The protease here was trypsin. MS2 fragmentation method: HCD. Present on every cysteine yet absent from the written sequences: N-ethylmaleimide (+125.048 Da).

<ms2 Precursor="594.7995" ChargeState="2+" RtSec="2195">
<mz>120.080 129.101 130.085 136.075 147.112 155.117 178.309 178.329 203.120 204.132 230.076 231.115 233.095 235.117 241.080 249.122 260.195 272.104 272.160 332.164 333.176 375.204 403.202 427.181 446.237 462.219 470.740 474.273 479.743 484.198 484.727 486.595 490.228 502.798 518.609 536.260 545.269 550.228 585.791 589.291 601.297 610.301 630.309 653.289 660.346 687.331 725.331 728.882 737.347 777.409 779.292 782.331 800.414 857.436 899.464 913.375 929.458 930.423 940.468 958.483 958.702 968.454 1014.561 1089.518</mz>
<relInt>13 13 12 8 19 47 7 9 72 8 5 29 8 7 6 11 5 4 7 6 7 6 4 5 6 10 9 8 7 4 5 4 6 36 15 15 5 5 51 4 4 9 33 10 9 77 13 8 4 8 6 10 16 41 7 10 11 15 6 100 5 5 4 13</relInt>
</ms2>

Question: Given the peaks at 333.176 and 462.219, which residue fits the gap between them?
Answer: The spacing comes out at 129.043. That corresponds to glutamate (E), residue mass 129.043.

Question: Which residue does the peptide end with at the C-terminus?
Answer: Lysine, i.e. K.

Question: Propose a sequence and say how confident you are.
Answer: VMTGLGPAEQ(+0.98)GK [0.99]

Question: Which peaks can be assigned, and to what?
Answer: 958.48 y10 | 687.33 y7 | 203.12 a2 | 585.79 p-18^2 | 857.44 y9 | 630.31 y6 | 231.12 b2 | 147.11 y1 | 800.41 y8 | 536.26 y11-18^2 | 1089.52 y11 | 129.10 y1-18 | 130.09 y1-17 | 462.22 y4 | 470.74 y10-18^2 | 233.10 int. MT | 204.13 y2 | 272.16 int. TGL | 479.74 y10^2 | 333.18 y3 | 940.47 y10-18 | 332.16 b3 | 545.27 y11^2 | 427.18 int. PAEQ(+0.98) | 403.20 int. MTGL